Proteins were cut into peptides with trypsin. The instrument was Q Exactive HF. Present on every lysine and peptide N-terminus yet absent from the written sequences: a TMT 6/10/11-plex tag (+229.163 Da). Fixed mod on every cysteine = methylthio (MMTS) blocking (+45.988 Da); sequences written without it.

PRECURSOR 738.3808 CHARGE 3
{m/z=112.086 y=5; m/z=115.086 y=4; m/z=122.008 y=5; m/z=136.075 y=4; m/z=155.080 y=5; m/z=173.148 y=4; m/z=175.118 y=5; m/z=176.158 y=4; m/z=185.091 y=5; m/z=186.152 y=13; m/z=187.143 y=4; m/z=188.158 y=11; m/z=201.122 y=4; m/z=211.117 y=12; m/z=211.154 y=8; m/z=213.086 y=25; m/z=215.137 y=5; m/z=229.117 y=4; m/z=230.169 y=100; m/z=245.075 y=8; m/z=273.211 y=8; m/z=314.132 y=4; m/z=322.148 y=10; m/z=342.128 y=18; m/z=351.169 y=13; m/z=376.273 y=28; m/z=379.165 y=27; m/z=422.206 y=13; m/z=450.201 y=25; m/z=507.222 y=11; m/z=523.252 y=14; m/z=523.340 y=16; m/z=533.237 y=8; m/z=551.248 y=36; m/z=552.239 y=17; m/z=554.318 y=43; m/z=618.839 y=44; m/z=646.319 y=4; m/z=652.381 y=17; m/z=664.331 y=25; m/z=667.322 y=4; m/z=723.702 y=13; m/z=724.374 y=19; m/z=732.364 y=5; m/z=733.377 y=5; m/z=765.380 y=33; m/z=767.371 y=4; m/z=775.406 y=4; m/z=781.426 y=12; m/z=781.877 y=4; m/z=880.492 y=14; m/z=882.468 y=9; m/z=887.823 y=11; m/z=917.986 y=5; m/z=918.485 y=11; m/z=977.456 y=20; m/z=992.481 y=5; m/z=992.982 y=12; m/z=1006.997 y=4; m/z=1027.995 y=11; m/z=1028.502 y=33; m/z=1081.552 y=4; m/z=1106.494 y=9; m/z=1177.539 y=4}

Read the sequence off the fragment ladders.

Precursor record: m/z 738.3808 | charge 3+ | neutral mass 2212.121 Da.

Beginning at water plus a proton (19.018), read the y ions from the C-terminus:
y1 376.273: +357.255 = K(+229.16)
y2 523.340: +147.067 = F
y3 652.381: +129.041 = E
y4 781.426: +129.045 = E
y5 880.492: +99.066 = V
Between the last y ion and the whole peptide (MH+): 1332.64 = a gap that this step does not resolve

In the b series, reading runs from the N-terminus and begins at a proton (1.007):
b1 379.165: +378.158 = C(+45.99) with the terminal +229.16
b2 450.201: +71.036 = A
b3 551.248: +101.047 = T
b4 664.331: +113.083 = L/I
b5 765.380: +101.049 = T
b7 977.456: +212.076 = possibly D + P
b8 1106.494: +129.038 = E
b9 1177.539: +71.045 = A

b 1177.539 plus y 880.492 differs from the neutral mass plus two protons by 156.10 = R

These steps get as far as CATLT[212.076 Da]EARVEEFK, leaving the gaps open. L = Leu or Ile.

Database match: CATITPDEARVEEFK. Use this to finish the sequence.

212.076 = PD (calculated 212.080)
Its calculated mass is 2212.127 Da, and the precursor gives 2212.121.

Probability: 99%
Fragment matches: 376.273 (y1) | 523.340 (y2) | 652.381 (y3) | 781.426 (y4) | 880.492 (y5) | 554.318 (y7++) | 618.839 (y8++) | 775.406 (y11++) | 882.468 (y13++) | 917.986 (y14++) | 379.165 (b1) | 450.201 (b2) | 551.248 (b3) | 664.331 (b4) | 765.380 (b5) | 977.456 (b7) | 1106.494 (b8) | 1177.539 (b9) | 667.322 (b10++) | 533.237 (b3-H2O) | 646.319 (b4-H2O) | 351.169 (a1) | 422.206 (a2) | 523.252 (a3) | 185.091 (internal-PD-CO) | 187.143 (internal-TI-CO) | 201.122 (internal-VE-CO) | 213.086 (internal-PD) | 215.137 (internal-TI) | 229.117 (internal-VE) | 245.075 (internal-DE) | 314.132 (internal-TPD) | 342.128 (internal-PDE) | 112.086 (immonium R-NH3) | 230.169 (tag ion) | 918.485 (y14++ iso1)